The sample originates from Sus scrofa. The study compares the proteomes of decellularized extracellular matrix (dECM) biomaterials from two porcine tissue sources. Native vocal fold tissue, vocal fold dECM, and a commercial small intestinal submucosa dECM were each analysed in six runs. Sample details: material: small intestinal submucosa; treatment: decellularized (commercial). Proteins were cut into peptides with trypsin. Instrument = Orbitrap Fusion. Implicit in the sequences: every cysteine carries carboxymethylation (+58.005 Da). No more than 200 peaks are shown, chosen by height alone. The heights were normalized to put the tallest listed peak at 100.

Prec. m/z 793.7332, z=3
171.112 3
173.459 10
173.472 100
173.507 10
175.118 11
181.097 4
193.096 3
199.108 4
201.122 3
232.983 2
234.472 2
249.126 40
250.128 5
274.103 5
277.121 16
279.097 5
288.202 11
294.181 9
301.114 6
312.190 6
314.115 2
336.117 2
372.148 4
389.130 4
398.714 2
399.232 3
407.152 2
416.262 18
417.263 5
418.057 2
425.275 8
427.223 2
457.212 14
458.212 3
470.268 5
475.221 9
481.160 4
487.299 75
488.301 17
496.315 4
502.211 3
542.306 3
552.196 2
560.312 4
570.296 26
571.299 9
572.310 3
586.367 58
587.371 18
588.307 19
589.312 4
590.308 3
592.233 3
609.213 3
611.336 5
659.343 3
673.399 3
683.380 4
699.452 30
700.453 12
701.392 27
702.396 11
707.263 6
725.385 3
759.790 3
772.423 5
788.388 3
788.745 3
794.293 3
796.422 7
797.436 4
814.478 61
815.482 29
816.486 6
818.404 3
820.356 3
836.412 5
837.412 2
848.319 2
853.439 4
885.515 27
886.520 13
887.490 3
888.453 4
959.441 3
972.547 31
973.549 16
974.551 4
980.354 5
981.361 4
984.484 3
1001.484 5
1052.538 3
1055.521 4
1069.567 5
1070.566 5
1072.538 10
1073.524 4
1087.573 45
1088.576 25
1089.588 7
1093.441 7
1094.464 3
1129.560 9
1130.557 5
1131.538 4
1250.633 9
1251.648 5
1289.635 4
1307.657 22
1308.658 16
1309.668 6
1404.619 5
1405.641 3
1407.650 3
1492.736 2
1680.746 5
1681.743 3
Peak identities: 175.118 = y1 +R | 288.202 = y2 +L | 416.262 = y3 +Q | 487.299 = y4 +A | 586.367 = y5 +V | 699.452 = y6 +L | 814.478 = y7 +D | 885.515 = y8 +A | 972.547 = y9 +S | 1087.573 = y10 +D | 1250.633 = y11 +Y | 1307.657 = y12 +G | 1492.736 = y14 +NA | 277.121 = b2 +M(+31.99)L | 475.221 = b4 +PT | 588.307 = b5 +I | 701.392 = b6 +I | 772.423 = b7 +A | 1072.538 = b10 +DNA | 1129.560 = b11 +G | 1407.650 = b13 +YD | 1680.746 = b16 +SAD | 399.232 = y3-NH3 | 470.268 = y4-NH3 | 1069.567 = y10-H2O | 1289.635 = y12-H2O | 457.212 = b4-H2O | 570.296 = b5-H2O | 683.380 = b6-H2O | 1055.521 = b10-NH3 | 249.126 = a2 | 560.312 = a5 | 673.399 = a6 | 171.112 = int. VA | 181.097 = int. PT-H2O | 199.108 = int. PT | 274.103 = int. DSA | 279.097 = int. YD | 294.181 = int. LPT-H2O | 301.114 = int. ADN | 312.190 = int. LPT | 336.117 = int. GYD | 372.148 = int. ADNA | 389.130 = int. DSAD | 425.275 = int. LPTI | 496.315 = int. PTIIA | 611.336 = int. PTIIAD | 250.128 = a2 M+1 | 417.263 = y3 M+1 | 458.212 = b4-H2O M+1 | 488.301 = y4 M+1 | 571.299 = b5-H2O M+1 | 587.371 = y5 M+1 | 589.312 = b5 M+1 | 700.453 = y6 M+1 | 702.396 = b6 M+1 | 815.482 = y7 M+1 | 816.486 = y7 M+2 | 886.520 = y8 M+1 | 973.549 = y9 M+1 | 974.551 = y9 M+2 | 1070.566 = y10-H2O M+1 | 1088.576 = y10 M+1 | 1089.588 = y10 M+2 | 1130.557 = b11 M+1 | 1308.658 = y12 M+1 | 1309.668 = y12 M+2 | 1681.743 = b16 M+1
Proposed sequence: M(+31.99)LPTIIADNAGYDSADLVAQLR (0.85); alternatively another sequence or form (0.15)
Modified residues: dioxidation on M1
Mass error: -0.4 ppm
Matched intensity: 76%
Bond coverage: 18 of 21
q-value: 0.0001
Neutral mass: 2378.178 Da